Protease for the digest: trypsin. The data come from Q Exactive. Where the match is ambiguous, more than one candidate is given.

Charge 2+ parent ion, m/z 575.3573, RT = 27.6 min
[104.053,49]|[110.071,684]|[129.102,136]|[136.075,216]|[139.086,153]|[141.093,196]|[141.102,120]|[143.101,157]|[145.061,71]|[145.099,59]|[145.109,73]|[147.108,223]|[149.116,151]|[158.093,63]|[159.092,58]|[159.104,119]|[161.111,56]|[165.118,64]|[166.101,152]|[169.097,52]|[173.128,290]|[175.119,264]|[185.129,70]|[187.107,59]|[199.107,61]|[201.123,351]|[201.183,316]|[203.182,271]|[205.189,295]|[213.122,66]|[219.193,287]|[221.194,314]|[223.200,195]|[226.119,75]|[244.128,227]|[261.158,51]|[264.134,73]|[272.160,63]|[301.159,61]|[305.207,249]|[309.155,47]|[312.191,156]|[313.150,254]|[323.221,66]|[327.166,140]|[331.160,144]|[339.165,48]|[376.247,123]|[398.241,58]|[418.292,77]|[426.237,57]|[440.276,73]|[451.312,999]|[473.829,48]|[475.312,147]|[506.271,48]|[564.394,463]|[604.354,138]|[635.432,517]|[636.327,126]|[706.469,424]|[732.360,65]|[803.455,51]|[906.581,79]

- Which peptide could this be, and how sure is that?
  SGVSLAALK[+304.2054] (confident)

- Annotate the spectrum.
  145.061: b_2+
226.119: b_3-H2O+
244.128: b_3+
272.160: internal SLA
305.207: intact tag
313.150: b_4-H2O+
331.160: b_4+
426.237: b_5-H2O+
451.312: y_1+
564.394: y_2+
635.432: y_3+
706.469: y_4+
906.581: y_6+

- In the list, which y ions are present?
  y1, y2, y3, y4 and y6.